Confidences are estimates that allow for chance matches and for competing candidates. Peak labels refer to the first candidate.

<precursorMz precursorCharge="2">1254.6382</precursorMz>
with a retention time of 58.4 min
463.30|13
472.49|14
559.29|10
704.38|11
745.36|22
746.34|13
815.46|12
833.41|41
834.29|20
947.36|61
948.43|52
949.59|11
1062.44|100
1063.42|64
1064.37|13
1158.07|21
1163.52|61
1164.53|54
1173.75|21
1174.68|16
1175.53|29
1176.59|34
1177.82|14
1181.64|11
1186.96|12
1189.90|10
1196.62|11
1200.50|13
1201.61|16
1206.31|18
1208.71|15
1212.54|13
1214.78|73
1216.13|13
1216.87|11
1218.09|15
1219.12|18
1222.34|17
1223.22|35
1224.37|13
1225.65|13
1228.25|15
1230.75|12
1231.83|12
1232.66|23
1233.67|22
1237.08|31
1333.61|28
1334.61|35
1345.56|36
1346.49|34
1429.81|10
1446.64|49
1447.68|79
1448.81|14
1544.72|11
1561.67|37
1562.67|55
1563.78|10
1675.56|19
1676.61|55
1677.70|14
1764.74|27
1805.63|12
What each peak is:
463.30  y2 +SK(tmt)
704.38  y4 +QL
833.41  y5 +E
948.43  y6 +D
1163.52  y8 +SQ
1333.61  y10 +GI
1446.64  y11 +L
1561.67  y12 +D
1676.61  y13 +D
745.36  b5
947.36  b7 +SD
1062.44  b8 +D
1175.53  b9 +L
1345.56  b11 +GI
1675.56  b14 +SQD
1544.72  y12-NH3
559.29  b3 or y3-NH3
746.34  b5 13C
834.29  y5 13C
949.59  y6 13C
1063.42  b8 13C
1164.53  y8 13C
1346.49  b11 13C
1677.70  y13 13C
Shortlist:
#1 (tmt)-ELSGESDDLGISQDEQLSK(tmt) | confident, 99%
Modified residues: a TMT 6/10/11-plex tag on the N-terminus and a TMT 6/10/11-plex tag on K19
Elemental formula: C99[13C]8H176N24[15N]2O42
Precursor error: -1.0 ppm
Cleavages seen: 10 of 18
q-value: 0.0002
Source protein: SH3 domain-containing kinase-binding protein 1 (SH3KBP1, A0A0B8RSA2)
Residues: 154-172
Precursor neutral mass: 2507.262 Da

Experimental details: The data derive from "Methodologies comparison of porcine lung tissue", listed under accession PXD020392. Material from Sus scrofa domesticus was analysed. Experimental condition: material: lung tissue; tmt mix: control and hydrogen sulfide inhalation lung samples; fraction: fraction 4. Digested with trypsin. Mass spectrometer: Orbitrap Fusion Lumos. Fragmentation method: CID. Fragment m/z values are accurate only to about 0.5.